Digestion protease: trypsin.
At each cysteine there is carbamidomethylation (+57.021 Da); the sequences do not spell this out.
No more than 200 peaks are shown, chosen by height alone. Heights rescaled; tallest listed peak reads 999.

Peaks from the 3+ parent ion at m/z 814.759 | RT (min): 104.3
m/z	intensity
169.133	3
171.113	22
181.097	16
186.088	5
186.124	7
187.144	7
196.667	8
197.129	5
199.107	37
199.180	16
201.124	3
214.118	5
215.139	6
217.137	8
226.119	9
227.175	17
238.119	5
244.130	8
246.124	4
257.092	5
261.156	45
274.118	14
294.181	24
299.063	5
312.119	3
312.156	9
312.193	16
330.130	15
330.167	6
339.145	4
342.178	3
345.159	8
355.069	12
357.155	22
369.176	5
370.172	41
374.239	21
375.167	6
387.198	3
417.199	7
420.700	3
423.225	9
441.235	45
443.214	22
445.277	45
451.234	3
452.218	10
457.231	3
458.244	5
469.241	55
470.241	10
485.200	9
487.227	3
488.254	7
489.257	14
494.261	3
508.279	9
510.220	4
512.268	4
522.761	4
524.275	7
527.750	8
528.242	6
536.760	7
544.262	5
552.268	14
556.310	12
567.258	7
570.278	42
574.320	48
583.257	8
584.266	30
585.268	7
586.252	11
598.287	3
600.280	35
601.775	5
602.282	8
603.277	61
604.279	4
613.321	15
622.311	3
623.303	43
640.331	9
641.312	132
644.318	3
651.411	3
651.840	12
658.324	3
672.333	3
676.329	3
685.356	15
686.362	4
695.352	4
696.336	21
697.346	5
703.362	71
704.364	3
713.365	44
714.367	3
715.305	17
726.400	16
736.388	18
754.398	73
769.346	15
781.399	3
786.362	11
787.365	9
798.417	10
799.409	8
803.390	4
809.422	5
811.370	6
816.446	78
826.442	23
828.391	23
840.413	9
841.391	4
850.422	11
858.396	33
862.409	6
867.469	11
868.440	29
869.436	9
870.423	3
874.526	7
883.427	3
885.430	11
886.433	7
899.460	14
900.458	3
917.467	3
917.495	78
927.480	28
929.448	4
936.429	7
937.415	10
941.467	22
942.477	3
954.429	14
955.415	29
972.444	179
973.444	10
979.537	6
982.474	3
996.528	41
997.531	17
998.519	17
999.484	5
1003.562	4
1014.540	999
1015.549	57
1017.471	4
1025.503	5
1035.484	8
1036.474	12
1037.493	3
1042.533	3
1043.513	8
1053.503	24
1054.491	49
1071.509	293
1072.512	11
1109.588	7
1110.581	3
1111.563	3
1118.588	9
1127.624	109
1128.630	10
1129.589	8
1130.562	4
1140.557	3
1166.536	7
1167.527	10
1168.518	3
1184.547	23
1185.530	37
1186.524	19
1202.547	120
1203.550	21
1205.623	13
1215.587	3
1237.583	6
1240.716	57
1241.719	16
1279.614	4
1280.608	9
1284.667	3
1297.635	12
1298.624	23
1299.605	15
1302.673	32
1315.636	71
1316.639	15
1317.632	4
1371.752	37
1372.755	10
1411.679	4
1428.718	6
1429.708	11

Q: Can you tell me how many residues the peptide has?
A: Residue count: 22.

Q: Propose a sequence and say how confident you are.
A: WSTLDPSANVMLIPTIEEAINK
Probability: 99%

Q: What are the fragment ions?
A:
1014.540  y9
1071.509  b10
972.444  b9
641.312  internal PTIEEA
1202.547  b11
1127.624  y10
917.495  y8
816.446  y7
1315.636  b12
703.362  y6
603.277  b5
1015.549  y9 M+1
1240.716  y11
469.241  internal PSANV
1054.491  b10-NH3
574.320  y5
441.235  internal PTIE
445.277  y4
261.156  y2
570.278  internal PTIEE
370.172  internal PSAN
996.528  y9-H2O
1371.752  y12
1185.530  b11-NH3
199.107  internal PT
600.280  internal PSANVM
858.396  b8
955.415  b9-NH3
294.181  internal IPT-H2O
1053.503  b10-H2O
1184.547  b11-H2O
357.155  b3-H2O
171.113  internal PT-CO
443.214  internal IEEA
1203.550  b11 M+1
374.239  y3
1186.524  b11-NH3 M+1
227.175  internal LI
997.531  y9-H2O M+1
312.193  internal IPT
199.180  internal LI-CO
181.097  internal PT-H2O
1241.719  y11 M+1
1316.639  b12 M+1
330.130  internal EEA
685.356  y6-H2O
769.346  b7-H2O
274.118  b2
954.429  b9-H2O
1297.635  b12-H2O
556.310  y5-H2O
1072.512  b10 M+1
470.241  internal PSANV M+1
973.444  b9 M+1
1128.630  y10 M+1
1372.755  y12 M+1
312.156  internal TLD-H2O
345.159  internal NVM
244.130  y2-NH3
1043.513  a10
488.254  b4
417.199  internal STLD
186.124  internal NV-CO
187.144  internal TL-CO
215.139  internal TL
1428.718  b13
375.167  b3
330.167  internal TLD
197.129  internal TL-H2O
214.118  internal NV
458.244  internal NVML
186.088  internal AN
686.362  y6-H2O M+1
604.279  b5 M+1
246.124  a2
1317.632  b12 M+2
704.364  y6 M+1
312.119  internal EEA-H2O

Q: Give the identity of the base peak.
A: Ion y9 is the peak at m/z 1014.540: the last 9 residues (PTIEEAINK), charge 1+.

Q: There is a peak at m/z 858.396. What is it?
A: The peak at m/z 858.396 is the ion b8, which here means the first 8 residues (WSTLDPSA), charge 1+.

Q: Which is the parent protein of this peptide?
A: Folylpolyglutamate synthase (SMACR_01578, A0A8S9A3U6), residues 468 to 489.